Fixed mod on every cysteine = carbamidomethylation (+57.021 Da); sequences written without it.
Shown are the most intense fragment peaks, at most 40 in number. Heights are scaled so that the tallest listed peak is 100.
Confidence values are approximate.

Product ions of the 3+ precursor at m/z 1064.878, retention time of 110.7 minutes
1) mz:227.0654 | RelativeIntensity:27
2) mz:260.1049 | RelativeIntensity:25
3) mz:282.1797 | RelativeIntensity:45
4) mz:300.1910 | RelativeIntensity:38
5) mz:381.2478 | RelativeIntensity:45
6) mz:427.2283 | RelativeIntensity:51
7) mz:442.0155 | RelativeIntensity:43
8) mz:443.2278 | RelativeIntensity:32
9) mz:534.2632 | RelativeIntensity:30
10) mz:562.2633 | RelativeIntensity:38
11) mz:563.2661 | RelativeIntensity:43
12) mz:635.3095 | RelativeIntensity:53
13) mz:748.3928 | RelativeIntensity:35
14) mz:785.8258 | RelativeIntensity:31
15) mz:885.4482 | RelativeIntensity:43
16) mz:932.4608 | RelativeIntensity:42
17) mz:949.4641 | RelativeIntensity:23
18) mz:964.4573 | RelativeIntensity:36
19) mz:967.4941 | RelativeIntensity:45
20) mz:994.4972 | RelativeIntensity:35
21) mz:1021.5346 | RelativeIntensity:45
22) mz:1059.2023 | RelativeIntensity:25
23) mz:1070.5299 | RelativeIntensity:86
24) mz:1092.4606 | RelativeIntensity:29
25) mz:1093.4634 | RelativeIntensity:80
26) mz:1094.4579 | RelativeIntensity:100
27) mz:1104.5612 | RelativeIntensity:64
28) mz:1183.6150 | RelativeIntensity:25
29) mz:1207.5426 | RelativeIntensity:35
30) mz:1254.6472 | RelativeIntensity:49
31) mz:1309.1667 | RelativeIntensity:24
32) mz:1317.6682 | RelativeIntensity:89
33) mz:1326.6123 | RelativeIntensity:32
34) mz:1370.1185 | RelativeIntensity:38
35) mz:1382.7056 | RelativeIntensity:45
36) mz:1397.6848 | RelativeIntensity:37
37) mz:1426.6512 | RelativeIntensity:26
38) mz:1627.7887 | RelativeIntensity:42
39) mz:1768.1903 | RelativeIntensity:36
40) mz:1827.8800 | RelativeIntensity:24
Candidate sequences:
1. VLSVCPSNKPAIVEAGGMQALGQHLTGSSQR	fairly confident, 90%
Modifications: only the fixed ones | Elemental formula: C134H226N42O44S2 | Theoretical neutral mass: 3191.6180 Da | Matched intensity: 56% | From protein: Junction plakoglobin (JUP, A0A671VSV9) | Protein positions: 346-376 | Organism: Sparus aurata | Order not fixed by the main ion series: V1-S3, P6-K9, P10-V13, E14-A15, G16-M18, G22-Q23, G27-R31
Peak identities: int. VC 260.1049; b3-H2O 282.1797; b3 300.1910; b4-H2O 381.2478; int. PSNK 427.2283; y8^2 443.2278; y5 534.2632; y6 635.3095; y7 748.3928; y8 885.4482; b9-H2O 967.4941; prec-NH3^3 1059.2023; y10 1070.5299; y22^2 1104.5612; y11 1183.6150; y12 1254.6472; y26-NH3^2 1309.1667; y26^2 1317.6682; y13 1382.7056; y27^2 1397.6848; y16 1627.7887; y18 1827.8800

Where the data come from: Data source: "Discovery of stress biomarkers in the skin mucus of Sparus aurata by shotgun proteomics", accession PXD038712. Sample species: Sparus aurata. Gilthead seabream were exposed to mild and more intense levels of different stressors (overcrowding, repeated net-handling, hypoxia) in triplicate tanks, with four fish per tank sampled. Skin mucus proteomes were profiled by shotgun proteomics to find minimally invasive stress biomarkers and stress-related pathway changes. The proteins were cleaved with trypsin. Instrument of acquisition: Q Exactive.